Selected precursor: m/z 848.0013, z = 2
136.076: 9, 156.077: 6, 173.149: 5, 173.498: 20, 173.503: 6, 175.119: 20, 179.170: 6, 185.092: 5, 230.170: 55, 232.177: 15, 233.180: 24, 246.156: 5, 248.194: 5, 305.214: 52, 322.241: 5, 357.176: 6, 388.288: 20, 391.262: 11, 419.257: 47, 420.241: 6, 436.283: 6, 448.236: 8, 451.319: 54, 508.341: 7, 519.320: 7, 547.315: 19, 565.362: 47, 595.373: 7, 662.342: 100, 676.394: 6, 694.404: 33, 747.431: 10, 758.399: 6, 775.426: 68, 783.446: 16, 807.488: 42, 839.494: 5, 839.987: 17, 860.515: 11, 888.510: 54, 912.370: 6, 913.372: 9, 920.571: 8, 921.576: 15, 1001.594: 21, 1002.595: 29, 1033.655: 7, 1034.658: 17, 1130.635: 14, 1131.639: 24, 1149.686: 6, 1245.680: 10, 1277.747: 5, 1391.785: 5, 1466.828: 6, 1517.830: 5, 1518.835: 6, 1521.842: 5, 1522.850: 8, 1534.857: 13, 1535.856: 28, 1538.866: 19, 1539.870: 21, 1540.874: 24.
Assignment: [+304.2071]-NQDLILENK[+304.2071] 99%
Molecular formula: C62[13C]14H129N15[15N]4O23
Calculated monoisotopic mass: 1693.9860 Da
Mass error: +1.2 ppm
Bond coverage: 8 of 8
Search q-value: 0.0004
Measured neutral mass: 1693.988 Da
Order not shown by the fragments: none
Fragment matches: tag ion (305.21); internal QDL (357.18); a_1 (391.26); b_1 (419.26); y_1 (451.32); a_2 (519.32); b_2 (547.32); y_2 (565.36); b_3 (662.34); y_3-H2O (676.39); y_3 (694.40); a_4 (747.43); b_4-NH3 (758.40); b_4 (775.43); y_4 (807.49); p-NH3++ (839.49); a_5 (860.52); b_5 (888.51); y_5 (920.57); b_6 (1001.59); y_6 (1033.66); b_7 (1130.64)

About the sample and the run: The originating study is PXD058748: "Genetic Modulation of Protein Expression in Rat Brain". The sample analysed here came from Rattus norvegicus. Recorded for this sample: material: whole brain. Peptides were produced with trypsin as the protease. Mass spectrometer: Orbitrap Fusion. Fragmentation method: HCD.